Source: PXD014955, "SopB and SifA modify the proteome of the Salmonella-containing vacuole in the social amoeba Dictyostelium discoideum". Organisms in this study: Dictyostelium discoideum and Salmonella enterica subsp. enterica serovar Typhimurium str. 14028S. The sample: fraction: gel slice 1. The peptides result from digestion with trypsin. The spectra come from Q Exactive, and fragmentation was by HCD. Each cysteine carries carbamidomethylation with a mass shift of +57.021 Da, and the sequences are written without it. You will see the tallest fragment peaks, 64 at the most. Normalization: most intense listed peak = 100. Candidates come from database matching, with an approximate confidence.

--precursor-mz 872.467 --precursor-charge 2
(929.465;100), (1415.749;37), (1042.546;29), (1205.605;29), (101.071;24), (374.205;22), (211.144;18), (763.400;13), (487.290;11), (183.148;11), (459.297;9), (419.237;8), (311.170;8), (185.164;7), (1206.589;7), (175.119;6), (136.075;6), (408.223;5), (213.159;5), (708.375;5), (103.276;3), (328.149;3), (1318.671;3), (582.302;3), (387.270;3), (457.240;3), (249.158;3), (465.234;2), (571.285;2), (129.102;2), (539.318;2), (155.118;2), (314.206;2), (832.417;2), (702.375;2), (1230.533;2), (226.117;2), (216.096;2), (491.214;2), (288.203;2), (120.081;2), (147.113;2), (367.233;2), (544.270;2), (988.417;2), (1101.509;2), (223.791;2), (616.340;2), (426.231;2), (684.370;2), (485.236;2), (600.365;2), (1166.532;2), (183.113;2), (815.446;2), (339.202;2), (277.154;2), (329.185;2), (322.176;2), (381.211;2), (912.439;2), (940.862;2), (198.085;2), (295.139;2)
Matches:
1) ISQPLYLPSENDVLR - almost certain
Intensity explained: 83%; Measured neutral mass: 1742.919 Da
Marked peaks: y8 at 929.465 | y12 at 1415.749 | y9 at 1042.546 | y10 at 1205.605 | immonium Q at 101.071 | int. PLY at 374.205 | int. PL at 211.144 | y13-H2O^2 at 763.400 | int. PLYL at 487.290 | int. PL-CO at 183.148 | b3-H2O at 311.170 | int. VL-CO at 185.164 | y1 at 175.119 | immonium Y at 136.075 | b4-H2O at 408.223 | int. VL at 213.159 | y12^2 at 708.375 | y3 at 387.270 | int. LY-CO at 249.158 | y8^2 at 465.234 | b5 at 539.318 | y7 at 832.417 | b6 at 702.375 | int. QP at 226.117 | int. SQ at 216.096 | y2 at 288.203 | y5 at 616.340 | b4 at 426.231 | b6-H2O at 684.370 | b2-H2O at 183.113 | int. QPL at 339.202 | int. LY at 277.154 | b3 at 329.185 | y8-NH3 at 912.439 | int. SQ-H2O at 198.085